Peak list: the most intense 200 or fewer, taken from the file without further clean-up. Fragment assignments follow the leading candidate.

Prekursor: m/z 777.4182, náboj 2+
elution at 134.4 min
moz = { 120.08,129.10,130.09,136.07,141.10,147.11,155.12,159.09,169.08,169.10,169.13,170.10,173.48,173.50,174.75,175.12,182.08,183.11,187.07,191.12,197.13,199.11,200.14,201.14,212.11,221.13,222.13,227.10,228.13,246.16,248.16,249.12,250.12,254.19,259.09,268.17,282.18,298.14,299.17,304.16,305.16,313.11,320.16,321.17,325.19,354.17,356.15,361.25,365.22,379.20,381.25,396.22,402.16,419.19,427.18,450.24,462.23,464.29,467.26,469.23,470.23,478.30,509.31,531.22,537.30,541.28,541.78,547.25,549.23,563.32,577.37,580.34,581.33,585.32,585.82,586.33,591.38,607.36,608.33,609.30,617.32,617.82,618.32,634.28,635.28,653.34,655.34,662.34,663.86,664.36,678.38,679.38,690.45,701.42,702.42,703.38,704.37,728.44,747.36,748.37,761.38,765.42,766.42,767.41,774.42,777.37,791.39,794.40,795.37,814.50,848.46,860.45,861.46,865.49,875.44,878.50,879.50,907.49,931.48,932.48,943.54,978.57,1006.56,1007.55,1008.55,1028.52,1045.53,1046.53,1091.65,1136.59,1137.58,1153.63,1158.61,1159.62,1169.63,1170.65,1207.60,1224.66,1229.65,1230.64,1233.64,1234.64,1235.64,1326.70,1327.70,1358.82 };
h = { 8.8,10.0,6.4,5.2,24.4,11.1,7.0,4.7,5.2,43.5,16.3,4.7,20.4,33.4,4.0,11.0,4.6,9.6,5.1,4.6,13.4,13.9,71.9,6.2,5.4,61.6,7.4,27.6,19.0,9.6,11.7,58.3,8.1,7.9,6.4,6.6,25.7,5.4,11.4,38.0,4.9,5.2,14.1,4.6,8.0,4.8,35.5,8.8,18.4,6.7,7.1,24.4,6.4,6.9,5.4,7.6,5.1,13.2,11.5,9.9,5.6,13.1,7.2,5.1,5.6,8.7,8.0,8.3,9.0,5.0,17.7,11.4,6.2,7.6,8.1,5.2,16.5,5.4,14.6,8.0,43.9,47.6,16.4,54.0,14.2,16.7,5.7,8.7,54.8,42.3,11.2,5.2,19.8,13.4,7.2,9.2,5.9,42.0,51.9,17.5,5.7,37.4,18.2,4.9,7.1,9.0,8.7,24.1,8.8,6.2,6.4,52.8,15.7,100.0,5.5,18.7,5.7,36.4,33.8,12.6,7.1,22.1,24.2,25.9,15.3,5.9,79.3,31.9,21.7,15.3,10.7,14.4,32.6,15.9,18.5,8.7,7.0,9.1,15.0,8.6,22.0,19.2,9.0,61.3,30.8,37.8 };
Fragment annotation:
y1 175.12
y2 304.16
y3 419.19
y4 547.25
y5 634.28
y6 747.36
y7 860.45
y8 931.48
y9 1045.53
y10 1158.61
y11 1229.65
y12 1326.70
y12²⁺ 663.86
b2 228.13
b3 325.19
b4 396.22
b5 509.31
y3-NH3 402.16
y12-NH3²⁺ 655.34
b4-NH3 379.20
b12-NH3 1233.64
a2 200.14
int. LPA 282.18
int. AIN 299.17
int. PAINA 467.26
int. PAINAL 580.34
a2+i 201.14
y2+i 305.16
y5+i 635.28
y12²⁺+i 664.36
y6+i 748.37
y8+i 932.48
y9+i 1046.53
y10+i 1159.62
y11+i 1230.64
b12-NH3+i 1234.64
b12-NH3+2i 1235.64
y12+i 1327.70
Proposed sequence: NLPAINALISQDER
Reliability: 0.99
Close rivals: n/a
Modifications: none
Share of listed intensity explained: 38%
Apparently also in the isolation window: TFAPEEISAM[+15.9949]VLTK [z=2] - y1 147.11, y2 248.16, b2 249.12, b3 320.16, y3 361.25, y6 678.38, y7 765.42, y8 878.50, y9 1007.55, y10 1136.59

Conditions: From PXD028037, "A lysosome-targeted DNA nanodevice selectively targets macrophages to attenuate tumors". Sample: Mus musculus. The digesting enzyme was trypsin. Tandem mass spectra were obtained on Orbitrap Fusion Lumos by means of HCD fragmentation.